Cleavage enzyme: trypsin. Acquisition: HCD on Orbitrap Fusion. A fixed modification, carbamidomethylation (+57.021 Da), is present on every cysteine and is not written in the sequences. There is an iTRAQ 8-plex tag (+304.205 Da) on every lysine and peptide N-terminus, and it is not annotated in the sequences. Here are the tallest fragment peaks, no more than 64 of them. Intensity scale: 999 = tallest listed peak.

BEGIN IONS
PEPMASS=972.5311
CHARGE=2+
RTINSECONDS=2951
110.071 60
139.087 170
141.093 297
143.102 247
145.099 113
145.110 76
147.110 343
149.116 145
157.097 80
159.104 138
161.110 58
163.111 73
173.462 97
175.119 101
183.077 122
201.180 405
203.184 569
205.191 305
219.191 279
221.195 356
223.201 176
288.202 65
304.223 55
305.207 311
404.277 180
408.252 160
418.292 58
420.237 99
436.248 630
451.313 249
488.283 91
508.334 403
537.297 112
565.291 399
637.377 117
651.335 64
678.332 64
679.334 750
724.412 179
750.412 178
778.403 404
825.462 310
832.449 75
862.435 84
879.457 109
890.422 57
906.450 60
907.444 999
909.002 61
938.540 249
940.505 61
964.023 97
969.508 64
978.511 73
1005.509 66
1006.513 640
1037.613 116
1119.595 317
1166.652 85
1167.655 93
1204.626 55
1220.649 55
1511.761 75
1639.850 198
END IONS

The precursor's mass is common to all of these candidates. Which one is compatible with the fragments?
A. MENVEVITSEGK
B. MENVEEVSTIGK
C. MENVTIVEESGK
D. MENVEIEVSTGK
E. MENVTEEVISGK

Candidate A.

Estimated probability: 0.99
Interpreted peaks:
ion	m/z
a1	408.25
b1	436.25
y1	451.31
y2	508.33
a2	537.30
b2	565.29
y3	637.38
a3	651.34
b3	679.33
y4	724.41
a4	750.41
b4	778.40
y5	825.46
b5-NH3	890.42
b5	907.44
y6	938.54
p-NH3++	964.02
a6	978.51
b6	1006.51
y7	1037.61
b7	1119.60
y8	1166.65
y8 isotope	1167.66
b8	1220.65